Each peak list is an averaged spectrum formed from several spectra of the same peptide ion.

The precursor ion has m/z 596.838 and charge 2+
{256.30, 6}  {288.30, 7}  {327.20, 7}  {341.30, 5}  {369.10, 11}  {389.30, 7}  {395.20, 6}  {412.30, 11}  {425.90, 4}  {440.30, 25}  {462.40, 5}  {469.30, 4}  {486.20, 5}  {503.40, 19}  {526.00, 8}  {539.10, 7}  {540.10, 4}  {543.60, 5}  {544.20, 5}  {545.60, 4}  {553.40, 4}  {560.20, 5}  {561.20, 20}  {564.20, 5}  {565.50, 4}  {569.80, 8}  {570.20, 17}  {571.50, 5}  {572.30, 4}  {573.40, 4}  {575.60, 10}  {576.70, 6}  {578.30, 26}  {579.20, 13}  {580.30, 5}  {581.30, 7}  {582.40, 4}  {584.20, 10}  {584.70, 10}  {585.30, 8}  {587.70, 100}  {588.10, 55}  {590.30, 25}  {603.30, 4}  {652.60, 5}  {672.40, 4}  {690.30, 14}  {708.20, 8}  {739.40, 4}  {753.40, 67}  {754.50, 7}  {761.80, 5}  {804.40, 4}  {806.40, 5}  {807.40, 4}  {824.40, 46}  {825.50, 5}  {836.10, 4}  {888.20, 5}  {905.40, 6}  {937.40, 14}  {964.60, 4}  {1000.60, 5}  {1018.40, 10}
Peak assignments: 256.30 -> b3, 288.30 -> y2, 341.30 -> a4, 369.10 -> b4, 389.30 -> y3, 412.30 -> a5, 440.30 -> b5, 486.20 -> y4-NH3, 503.40 -> y4, 526.00 -> y9 2+, 561.20 -> y10 2+, 587.70 -> parent-H2O 2+, 590.30 -> y5, 603.30 -> b6, 672.40 -> b7-H2O, 690.30 -> b7, 753.40 -> y6, 754.50 -> y6 M+1, 804.40 -> b8, 806.40 -> y7-H2O, 824.40 -> y7, 825.50 -> y7 M+1, 905.40 -> b9, 937.40 -> y8, 1000.60 -> b10-H2O, 1018.40 -> b10
Best match: AALLAYSNTLR
Match probability: 0.99
Mods: none; Calculated mass: 1191.6612 Da; Order not fixed by the main ion series: none

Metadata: Source organism: Schizosaccharomyces pombe. Acquired with CID fragmentation. MS2 resolution: low (0.5 m/z tolerance).